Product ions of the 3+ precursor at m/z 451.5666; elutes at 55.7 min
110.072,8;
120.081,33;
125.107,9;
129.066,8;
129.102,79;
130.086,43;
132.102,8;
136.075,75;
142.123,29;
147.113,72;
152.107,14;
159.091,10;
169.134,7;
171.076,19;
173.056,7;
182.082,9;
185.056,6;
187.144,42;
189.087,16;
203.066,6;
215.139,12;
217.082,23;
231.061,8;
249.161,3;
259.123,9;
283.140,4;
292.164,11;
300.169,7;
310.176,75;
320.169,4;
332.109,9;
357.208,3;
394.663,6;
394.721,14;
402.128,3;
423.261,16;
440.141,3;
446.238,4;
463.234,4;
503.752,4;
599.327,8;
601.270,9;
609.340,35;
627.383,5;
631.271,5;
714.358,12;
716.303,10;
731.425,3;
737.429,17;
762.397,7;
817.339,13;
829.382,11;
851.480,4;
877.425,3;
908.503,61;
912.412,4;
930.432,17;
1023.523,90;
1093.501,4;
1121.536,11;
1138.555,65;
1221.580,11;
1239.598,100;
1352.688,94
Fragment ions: 129.102 y1-H2O; 130.086 y1-NH3; 136.075 Imm-Y; 147.113 y1; 159.091 Imm-W; 173.056 int(DG); 187.144 a2; 189.087 int(TD-CO); 203.066 int(DD-CO); 215.139 b2; 217.082 int(TD); 231.061 int(DD); 292.164 y2-H2O; 300.169 int(WL); 310.176 y2; 332.109 int(TDD); 402.128 int(DDGN); 423.261 y3; 446.238 y7-NH3++; 463.234 int(WLY); 503.752 y8-NH3++; 609.340 y4; 737.429 y5; 851.480 y6; 908.503 y7; 912.412 b8-H2O; 930.432 b8; 1023.523 y8; 1121.536 y9-NH3; 1138.555 y9; 1221.580 y10-H2O; 1239.598 y10; 1352.688 prec
Sequences that fit: {"LTDDGNKWLYK": 0.99}
Molecular formula: C62H93N15O19; Calculated monoisotopic mass: 1351.6772 Da; Intensity explained: 78%; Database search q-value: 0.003; Protein: 26S proteasome non-ATPase regulatory subunit 2 (PSMD2, Q13200); Residues: 391-401; Organism: Homo sapiens; Order not fixed by the main ion series: none

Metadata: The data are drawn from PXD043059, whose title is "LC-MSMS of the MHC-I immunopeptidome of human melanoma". organism=Homo sapiens. Sample conditions: extract: MHC class I immunoprecipitated peptides. Prep note: protease digestion skipped. These spectra were measured on orbitrap.